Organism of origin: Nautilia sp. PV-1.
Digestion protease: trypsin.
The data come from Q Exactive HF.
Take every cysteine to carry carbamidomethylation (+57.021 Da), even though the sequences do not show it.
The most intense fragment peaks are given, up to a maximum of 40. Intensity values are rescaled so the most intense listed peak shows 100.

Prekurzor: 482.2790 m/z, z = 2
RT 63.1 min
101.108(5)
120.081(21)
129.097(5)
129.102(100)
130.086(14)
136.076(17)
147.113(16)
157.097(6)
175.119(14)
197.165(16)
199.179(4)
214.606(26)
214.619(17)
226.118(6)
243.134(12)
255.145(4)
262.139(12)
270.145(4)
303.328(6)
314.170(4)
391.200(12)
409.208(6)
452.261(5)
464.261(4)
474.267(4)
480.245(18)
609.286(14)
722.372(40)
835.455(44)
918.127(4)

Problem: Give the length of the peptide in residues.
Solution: It has 8 residues.

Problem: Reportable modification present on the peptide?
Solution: Negative.

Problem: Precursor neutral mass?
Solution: Neutral mass = 2 × (m/z − 1.00728) = 962.543 Da.

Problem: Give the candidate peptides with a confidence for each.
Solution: KLLEAFDK (very strong, 99%)

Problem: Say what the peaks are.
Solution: 101.108 is a1; 120.081 is immonium F; 129.102 is y1-H2O; 130.086 is y1-NH3; 147.113 is y1; 243.134 is int LE; 262.139 is y2; 314.170 is int LEA; 391.200 is y3-H2O; 409.208 is y3; 480.245 is y4; 609.286 is y5; 722.372 is y6; 835.455 is y7